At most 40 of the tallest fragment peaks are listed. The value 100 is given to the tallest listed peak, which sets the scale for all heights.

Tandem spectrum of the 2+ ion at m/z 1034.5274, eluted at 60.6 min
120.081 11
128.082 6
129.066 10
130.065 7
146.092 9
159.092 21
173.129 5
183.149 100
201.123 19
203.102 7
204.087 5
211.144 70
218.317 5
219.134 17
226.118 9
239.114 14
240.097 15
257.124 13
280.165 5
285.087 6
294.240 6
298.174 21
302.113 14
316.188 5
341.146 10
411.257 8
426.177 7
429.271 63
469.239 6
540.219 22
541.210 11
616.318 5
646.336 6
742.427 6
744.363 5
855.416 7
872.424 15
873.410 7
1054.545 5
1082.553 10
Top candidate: QQWDPENKFGAGAPIPLSL
ID confidence: tentative
Ions assigned: y4 429.27; b4-H2O 540.22; W immonium 159.09; internal PLS 298.17; y2-H2O 201.12; y2 219.13; b2-NH3 240.10; b2-H2O 239.11; b2 257.12; F immonium 120.08; b4-NH3 541.21; internal PEN 341.15; internal GAP 226.12; y4-H2O 411.26; b3-NH3 426.18; internal PENK 469.24; internal PLS-H2O 280.17

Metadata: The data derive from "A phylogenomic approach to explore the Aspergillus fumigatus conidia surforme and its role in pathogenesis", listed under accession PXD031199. Sample conditions: material: conidial surface peptides (trypsin shaving); medium: potato dextrose agar. Peptides were produced with trypsin as the protease. Instrument used: Q Exactive HF.